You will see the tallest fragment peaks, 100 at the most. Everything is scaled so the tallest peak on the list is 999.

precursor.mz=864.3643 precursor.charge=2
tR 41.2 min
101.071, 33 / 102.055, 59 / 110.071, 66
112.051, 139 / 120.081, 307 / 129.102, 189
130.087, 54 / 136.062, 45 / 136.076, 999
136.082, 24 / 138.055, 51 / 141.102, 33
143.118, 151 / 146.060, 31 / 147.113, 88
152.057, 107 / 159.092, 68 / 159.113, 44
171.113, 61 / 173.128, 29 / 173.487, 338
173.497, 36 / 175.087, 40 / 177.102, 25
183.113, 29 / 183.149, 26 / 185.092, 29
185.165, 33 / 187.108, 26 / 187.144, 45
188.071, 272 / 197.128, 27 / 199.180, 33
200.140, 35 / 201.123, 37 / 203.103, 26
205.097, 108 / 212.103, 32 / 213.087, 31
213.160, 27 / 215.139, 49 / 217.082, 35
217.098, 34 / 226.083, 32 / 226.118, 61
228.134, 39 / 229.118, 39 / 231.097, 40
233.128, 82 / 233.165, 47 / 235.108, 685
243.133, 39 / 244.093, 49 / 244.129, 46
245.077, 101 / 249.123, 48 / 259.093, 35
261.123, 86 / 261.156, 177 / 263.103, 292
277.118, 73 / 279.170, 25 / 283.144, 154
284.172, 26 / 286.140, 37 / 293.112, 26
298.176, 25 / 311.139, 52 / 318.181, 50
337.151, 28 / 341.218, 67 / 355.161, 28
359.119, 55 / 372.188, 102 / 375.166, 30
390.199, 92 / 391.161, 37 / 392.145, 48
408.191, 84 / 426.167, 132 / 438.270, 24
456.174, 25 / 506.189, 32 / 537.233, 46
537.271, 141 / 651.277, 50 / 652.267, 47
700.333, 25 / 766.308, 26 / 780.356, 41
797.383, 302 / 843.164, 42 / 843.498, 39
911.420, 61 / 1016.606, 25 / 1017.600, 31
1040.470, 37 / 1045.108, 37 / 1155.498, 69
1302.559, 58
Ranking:
* DFYFDENPYFENK - near certain, 99%
Modified residues: none
Precursor mass error: -0.6 ppm
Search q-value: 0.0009
Interpreted peaks: y1 147.113, y2 261.156, y3 390.199, y4 537.271, y5 700.333, y6 797.383, y7 911.420, y8 1040.470, y9 1155.498, y10 1302.559, b2 263.103, b3 426.167, y1-H2O 129.102, y1-NH3 130.087, y2-NH3 244.129, y3-H2O 372.188, y6-NH3 780.356, a2 235.108, internal-NP 212.103, internal-DE-CO 217.082, internal-EN-H2O 226.083, internal-PY-CO 233.128, internal-EN 244.093, internal-DE 245.077, internal-FE-CO 249.123, internal-PY 261.123, internal-FE 277.118, internal-FY-CO 283.144, internal-FY 311.139, internal-DEN 359.119, internal-NPY 375.166, internal-FEN 391.161, internal-FDE 392.145, internal-PYF 408.191, internal-DENP 456.174, internal-FDEN 506.189, internal-PYFE 537.233, internal-PYFEN 651.277, immonium E 102.055, immonium F 120.081, immonium Y 136.076

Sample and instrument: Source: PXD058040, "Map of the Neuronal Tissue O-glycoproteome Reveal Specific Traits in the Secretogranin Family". The specimen is from Homo sapiens. Digestion of the proteins employed trypsin. The instrument in this experiment was Orbitrap Fusion; ions were fragmented by HCD.